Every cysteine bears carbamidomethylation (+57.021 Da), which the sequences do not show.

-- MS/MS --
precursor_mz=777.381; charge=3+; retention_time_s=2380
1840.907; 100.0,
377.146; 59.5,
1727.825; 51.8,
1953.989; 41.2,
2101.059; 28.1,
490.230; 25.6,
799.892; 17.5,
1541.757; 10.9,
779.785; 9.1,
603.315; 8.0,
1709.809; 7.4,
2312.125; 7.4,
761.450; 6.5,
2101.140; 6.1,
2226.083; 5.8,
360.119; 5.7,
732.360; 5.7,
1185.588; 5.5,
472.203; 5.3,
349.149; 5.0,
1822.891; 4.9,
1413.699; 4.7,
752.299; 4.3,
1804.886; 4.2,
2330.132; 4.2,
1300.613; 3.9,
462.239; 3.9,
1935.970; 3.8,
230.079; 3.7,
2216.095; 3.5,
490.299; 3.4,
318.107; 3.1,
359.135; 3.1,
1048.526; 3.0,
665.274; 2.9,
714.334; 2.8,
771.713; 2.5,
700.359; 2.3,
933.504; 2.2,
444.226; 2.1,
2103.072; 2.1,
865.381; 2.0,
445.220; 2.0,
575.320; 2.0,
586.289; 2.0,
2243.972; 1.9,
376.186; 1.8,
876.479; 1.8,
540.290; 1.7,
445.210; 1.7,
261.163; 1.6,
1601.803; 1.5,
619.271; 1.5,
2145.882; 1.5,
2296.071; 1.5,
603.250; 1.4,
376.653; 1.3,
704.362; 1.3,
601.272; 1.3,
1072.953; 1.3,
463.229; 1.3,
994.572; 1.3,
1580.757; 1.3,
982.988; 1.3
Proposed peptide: NDFILEGGALDHDGN[+0.9840]GTILTTR - high
Intensity explained: 84%
Bonds covered: 15 of 21
Source protein: Porphyromonas-type peptidyl-arginine deiminase (CCNA_00211, A0A0H3C5E1)
Observed mass: 2329.121 Da
Fragment ions: y18 (1840.907), b3 (377.146), y17 (1727.825), y19 (1953.989), y20 (2101.059), b4 (490.230), y16^2 (799.892), y15 (1541.757), b5 (603.315), y17-H2O (1709.809), y7 (761.450), b3-NH3 (360.119), b6 (732.360), y11 (1185.588), a3 (349.149), y18-H2O (1822.891), y13 (1413.699), p (2330.132), y12 (1300.613), a4 (462.239), y19-H2O (1935.970), b2 (230.079), y21 (2216.095), y4 (490.299), b3-H2O (359.135), y10 (1048.526), p-NH3^3 (771.713), y9 (933.504), a5 (575.320), b5-NH3 (586.289), int. DFI (376.186), y8 (876.479), a6 (704.362), y16-H2O (1580.757)

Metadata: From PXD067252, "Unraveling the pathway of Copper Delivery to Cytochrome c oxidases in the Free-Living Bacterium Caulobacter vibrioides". This one is from Caulobacter vibrioides NA1000. Experimental condition: strain: NA1000; material: whole cells. Peptides were produced with trypsin as the protease. Instrument for these spectra: timsTOF Pro.